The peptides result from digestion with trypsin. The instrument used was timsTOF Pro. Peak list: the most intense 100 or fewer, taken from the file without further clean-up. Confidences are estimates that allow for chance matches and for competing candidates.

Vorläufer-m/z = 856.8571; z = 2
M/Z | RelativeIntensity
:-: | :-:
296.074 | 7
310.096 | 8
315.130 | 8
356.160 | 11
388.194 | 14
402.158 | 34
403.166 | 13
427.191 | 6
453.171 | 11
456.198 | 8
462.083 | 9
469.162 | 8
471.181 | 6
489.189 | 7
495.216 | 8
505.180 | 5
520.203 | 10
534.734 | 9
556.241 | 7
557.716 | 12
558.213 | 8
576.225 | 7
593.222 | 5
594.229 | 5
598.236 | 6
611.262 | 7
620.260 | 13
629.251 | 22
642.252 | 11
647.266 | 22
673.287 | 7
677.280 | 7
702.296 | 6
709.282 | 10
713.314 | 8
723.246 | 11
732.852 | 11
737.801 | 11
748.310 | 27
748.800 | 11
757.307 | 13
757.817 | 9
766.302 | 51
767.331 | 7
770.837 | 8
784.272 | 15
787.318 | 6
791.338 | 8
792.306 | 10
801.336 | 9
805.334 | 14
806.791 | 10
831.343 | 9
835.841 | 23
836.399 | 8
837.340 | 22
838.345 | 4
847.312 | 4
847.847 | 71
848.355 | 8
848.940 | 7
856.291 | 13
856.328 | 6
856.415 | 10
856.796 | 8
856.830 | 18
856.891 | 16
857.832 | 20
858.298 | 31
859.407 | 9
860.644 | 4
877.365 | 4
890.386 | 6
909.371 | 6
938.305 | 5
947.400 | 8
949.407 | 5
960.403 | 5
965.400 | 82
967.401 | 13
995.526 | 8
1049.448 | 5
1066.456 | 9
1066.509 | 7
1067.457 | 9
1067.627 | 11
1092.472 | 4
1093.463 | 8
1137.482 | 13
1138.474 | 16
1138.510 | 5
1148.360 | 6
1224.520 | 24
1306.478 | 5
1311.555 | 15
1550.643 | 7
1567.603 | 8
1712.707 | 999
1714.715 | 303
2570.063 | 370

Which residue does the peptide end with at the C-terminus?
K, that is, lysine.

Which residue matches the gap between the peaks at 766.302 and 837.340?
The separation is 71.038, consistent with alanine (A) at residue mass 71.037.

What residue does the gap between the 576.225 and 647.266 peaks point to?
Peak-to-peak difference 71.041; matches alanine (A), residue mass 71.037.

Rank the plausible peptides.
AGADSSSATGAAGSC(+57.02)EGEK
Estimated probability: 99%

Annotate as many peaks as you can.
y6 at 709.282 | y7 at 766.302 | y8 at 837.340 | y10 at 965.400 | y11 at 1066.456 | y12 at 1137.482 | y13 at 1224.520 | y14 at 1311.555 | y16^2 at 757.307 | b4 at 315.130 | b5 at 402.158 | b6 at 489.189 | b7 at 576.225 | b8 at 647.266 | b9 at 748.310 | b10 at 805.334 | b12 at 947.400 | y16-NH3^2 at 748.800 | y17-NH3 at 1567.603 | b6-H2O at 471.181 | b8-H2O at 629.251 | b10-H2O at 787.318 | precursor-H2O^2 at 847.847 | precursor at 1712.707 | b5 13C at 403.166 | y8 13C at 838.345 | precursor-H2O^2 13C at 848.355 | y11 13C at 1067.457

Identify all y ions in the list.
y6, y7, y8, y10, y11, y12, y13, y14 and y16.

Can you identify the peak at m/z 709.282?
The signal at m/z 709.282 is annotated y6: the last 6 residues (SCEGEK), charge 1+.

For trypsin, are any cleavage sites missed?
None were missed.